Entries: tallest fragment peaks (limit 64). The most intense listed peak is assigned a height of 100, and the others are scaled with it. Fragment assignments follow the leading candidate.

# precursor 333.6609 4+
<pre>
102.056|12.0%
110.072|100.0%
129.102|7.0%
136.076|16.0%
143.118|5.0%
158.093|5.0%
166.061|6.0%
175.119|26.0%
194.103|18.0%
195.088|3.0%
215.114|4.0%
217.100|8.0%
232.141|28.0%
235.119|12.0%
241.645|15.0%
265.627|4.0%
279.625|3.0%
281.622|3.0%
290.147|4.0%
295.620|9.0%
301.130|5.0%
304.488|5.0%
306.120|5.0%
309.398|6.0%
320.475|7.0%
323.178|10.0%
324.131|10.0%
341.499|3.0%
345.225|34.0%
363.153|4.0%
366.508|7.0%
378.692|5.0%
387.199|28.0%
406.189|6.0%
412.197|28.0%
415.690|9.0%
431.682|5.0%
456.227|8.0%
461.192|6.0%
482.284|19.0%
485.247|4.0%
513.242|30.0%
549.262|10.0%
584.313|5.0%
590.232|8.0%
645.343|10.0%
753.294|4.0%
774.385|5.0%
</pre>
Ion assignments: y1 +R = 175.119; y2 +G = 232.141; y3 +L = 345.225; y4 +H = 482.284; y4 2+ = 241.645; y5 +Y = 645.343; y5 2+ = 323.178; y6 +E = 774.385; y7 2+ +H = 456.227; y7 3+ = 304.488; y9 2+ +GE = 549.262; y9 3+ = 366.508; y10 3+ +H = 412.197; y10 4+ = 309.398; b2 +PH = 235.119; b5 2+ +GEH = 279.625; y1-NH3 = 158.093; y2-NH3 = 215.114; y6-H2O 2+ = 378.692; int(HG) = 195.088; int(YH) = 301.130; int(HGE-H2O) = 306.120; int(HGE) = 324.131; int(HGEH) = 461.192; Imm-E = 102.056; Imm-H = 110.072; Imm-Y = 136.076
Ranked matches:
- PHGEHEYHLGR (secure, 99%)
Modifications: none; Formula: C58H82N20O17; Monoisotopic mass: 1330.6167 Da; Share of listed intensity explained: 69%; Protein match: Ras/Rap GTPase-activating protein SynGAP (Syngap1, F6SEU4); Stretches of unproven order: G3-E4

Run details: Source species: Mus musculus. Sample details: material: brain. Digestion enzyme: trypsin. The instrument in this experiment was Q Exactive.